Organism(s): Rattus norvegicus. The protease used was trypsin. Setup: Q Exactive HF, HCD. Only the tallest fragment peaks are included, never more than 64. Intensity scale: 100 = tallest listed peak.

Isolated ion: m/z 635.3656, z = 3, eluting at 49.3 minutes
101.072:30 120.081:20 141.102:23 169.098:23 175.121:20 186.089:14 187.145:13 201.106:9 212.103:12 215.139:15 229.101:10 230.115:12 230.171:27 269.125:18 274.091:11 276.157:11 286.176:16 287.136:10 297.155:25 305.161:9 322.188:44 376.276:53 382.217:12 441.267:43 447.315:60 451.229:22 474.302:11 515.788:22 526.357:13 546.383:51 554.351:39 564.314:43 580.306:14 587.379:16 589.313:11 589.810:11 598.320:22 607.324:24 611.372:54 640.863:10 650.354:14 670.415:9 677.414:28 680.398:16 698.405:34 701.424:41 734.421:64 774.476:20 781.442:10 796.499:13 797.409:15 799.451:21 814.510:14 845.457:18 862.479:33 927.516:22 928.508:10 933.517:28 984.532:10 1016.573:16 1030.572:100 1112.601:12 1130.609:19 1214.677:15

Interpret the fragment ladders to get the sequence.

Neutral precursor mass: 1903.075 Da, from m/z 635.3656 at charge 3+.

y-ion series, C-terminus onward, starting at 19.018 (water plus a proton):
y1 376.276: +357.258 = K(+229.16)
y2 447.315: +71.039 = A
y3 546.383: +99.068 = V
y4 677.414: +131.031 = M
y5 774.476: +97.062 = P
MH+ - last y ion: 1129.61 = a gap, not read here

b ladder (N-terminus first), start = proton (1.007):
b2 474.302: +473.295 = a gap, perhaps F + P, or L/I + M, after taking off the terminal +229.16
b3 587.379: +113.077 = L/I
b4 701.424: +114.045 = N
b5 814.510: +113.086 = L/I
b7 1016.573: +202.063 = a gap, perhaps A + M, or D + S
b8 1130.609: +114.036 = N

Combined: <473.295>LNL<202.063>NPMVAK[TMT6plex]. These steps give only the mass of each gap. I and L are not distinguished.

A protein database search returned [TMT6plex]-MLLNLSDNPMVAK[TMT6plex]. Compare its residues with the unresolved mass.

473.295: [TMT6plex]-ML, 473.287 by calculation
202.063: SD, 202.059 by calculation
Total: 1903.068 Da calculated, 1903.075 Da from the precursor.

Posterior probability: 0.99
Fragment annotation: 230.171: cleaved tag | 376.276: y_1 | 447.315: y_2 | 474.302: b_2 | 546.383: y_3 | 587.379: b_3 | 650.354: y_10-H2O++ | 677.414: y_4 | 701.424: b_4 | 774.476: y_5 | 796.499: b_5-H2O | 814.510: b_5 | 1016.573: b_7 | 1112.601: b_8-H2O | 1130.609: b_8